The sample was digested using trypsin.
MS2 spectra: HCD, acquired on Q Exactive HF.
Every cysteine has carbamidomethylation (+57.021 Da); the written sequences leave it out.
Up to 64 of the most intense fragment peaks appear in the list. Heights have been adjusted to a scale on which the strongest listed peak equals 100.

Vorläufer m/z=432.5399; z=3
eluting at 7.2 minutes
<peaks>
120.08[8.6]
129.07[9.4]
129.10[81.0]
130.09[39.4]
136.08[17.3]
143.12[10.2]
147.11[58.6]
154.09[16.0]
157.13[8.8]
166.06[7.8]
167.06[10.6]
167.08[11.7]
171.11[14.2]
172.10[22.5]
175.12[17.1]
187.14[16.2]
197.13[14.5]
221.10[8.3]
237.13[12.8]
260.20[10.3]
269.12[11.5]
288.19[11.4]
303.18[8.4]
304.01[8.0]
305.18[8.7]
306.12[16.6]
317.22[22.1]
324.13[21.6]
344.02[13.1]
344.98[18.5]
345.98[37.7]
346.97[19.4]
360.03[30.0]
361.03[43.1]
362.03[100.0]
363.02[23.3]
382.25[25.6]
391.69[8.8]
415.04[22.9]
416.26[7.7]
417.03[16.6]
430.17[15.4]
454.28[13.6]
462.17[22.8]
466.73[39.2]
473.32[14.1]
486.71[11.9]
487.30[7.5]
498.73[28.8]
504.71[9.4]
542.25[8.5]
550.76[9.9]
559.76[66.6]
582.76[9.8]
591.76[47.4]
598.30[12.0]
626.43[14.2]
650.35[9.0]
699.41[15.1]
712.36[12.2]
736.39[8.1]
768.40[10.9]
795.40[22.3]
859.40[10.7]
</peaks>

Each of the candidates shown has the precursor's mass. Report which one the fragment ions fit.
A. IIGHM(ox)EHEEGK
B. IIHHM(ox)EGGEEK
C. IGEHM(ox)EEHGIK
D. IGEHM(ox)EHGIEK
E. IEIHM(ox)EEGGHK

C, i.e. IGEHM(ox)EEHGIK. b and y ion matches: 2 for A, 2 for B, 9 for C, 6 for D and 2 for E.

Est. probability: 99%
Fragment matches: 147.11 y1, 260.20 y2, 317.22 y3, 454.28 y4, 712.36 y6, 859.40 y7, 498.73 y8^2, 591.76 y10^2, 171.11 b2, 129.10 y1-H2O, 130.09 y1-NH3, 795.40 y7-CH4SO, 466.73 y8-CH4SO^2, 559.76 y10-CH4SO^2, 582.76 y10-H2O^2, 143.12 a2, 306.12 internal-GEH-H2O, 324.13 internal-GEH